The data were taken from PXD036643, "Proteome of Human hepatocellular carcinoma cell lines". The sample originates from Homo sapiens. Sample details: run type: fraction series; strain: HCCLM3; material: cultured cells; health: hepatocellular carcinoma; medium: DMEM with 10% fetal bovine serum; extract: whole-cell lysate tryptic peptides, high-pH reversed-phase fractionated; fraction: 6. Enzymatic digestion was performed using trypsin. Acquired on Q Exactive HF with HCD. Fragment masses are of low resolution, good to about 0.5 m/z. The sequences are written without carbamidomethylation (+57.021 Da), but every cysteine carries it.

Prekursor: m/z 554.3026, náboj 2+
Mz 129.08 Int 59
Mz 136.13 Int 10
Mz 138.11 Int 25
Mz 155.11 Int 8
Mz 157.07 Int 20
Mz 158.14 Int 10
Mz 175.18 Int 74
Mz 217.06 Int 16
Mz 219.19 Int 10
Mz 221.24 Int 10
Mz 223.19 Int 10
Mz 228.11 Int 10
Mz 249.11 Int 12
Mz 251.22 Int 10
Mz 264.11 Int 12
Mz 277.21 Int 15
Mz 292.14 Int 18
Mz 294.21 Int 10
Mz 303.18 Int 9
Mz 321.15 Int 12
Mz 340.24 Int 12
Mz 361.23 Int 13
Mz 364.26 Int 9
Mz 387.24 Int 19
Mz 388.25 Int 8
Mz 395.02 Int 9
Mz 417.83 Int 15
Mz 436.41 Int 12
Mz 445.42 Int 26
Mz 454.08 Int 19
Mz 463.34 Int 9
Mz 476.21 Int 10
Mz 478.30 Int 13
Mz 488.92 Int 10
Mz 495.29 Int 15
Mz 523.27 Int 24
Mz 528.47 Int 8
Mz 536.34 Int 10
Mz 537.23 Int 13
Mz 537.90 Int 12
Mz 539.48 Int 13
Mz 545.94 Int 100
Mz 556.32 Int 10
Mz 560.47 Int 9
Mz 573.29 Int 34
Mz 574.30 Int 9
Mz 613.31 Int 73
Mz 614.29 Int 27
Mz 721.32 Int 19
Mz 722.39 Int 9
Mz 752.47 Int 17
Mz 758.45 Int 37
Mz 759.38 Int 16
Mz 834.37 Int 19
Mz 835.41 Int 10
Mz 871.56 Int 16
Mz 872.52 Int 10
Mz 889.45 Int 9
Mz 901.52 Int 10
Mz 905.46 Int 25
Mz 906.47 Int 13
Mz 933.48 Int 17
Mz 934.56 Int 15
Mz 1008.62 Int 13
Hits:
  RHTVGVAPDR (prob. 55%)
  RHTVGVADPR (prob. 20%)
Neutral mass: 1106.591 Da
Interpreted peaks (first sequence): 129.08 [a1], 157.07 [y1-H2O], 175.18 [y1], 277.21 [b2-NH3], 294.21 [b2], 387.24 [y3], 476.21 [b4-H2O or y9++], 614.29 [y6], 721.32 [b7], 722.39 [b7 isotope], 933.48 [b9]